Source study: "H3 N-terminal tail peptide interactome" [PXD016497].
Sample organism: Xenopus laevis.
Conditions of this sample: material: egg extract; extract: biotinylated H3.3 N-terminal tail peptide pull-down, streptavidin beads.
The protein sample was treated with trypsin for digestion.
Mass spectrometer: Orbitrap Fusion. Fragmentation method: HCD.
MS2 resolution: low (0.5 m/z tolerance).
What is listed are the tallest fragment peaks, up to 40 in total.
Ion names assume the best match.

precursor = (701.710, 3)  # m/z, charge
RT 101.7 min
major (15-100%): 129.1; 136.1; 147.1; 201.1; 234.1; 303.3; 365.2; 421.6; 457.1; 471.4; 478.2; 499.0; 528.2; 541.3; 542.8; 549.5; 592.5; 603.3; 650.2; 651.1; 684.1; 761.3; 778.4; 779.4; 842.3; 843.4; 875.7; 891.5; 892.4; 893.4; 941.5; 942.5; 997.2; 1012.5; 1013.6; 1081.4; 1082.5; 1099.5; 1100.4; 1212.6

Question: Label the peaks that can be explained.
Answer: y1 +K (147.1), y2 +S (234.1), y3 +M (365.2), y4 +I (478.2), y5 +A (549.5), y6 +T (650.2), y7 +Q (778.4), y8 +L (891.5), b4 (499.0), b7 +VDE (842.3), b7 2+ (421.6), b8 +V (941.5), b8 2+ (471.4), b9 +A (1012.5), b10 +S (1099.5), b11 +L (1212.6), y1-H2O (129.1), b10-H2O 2+ (541.3), y7 M+1 (779.4), b8 M+1 (942.5)

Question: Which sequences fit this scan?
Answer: NLRDVDEVASLLQTAIMSK - 99%

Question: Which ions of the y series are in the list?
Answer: y1, y2, y3, y4, y5, y6, y7 and y8.

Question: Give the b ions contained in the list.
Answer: b4, b7, b8, b9, b10 and b11.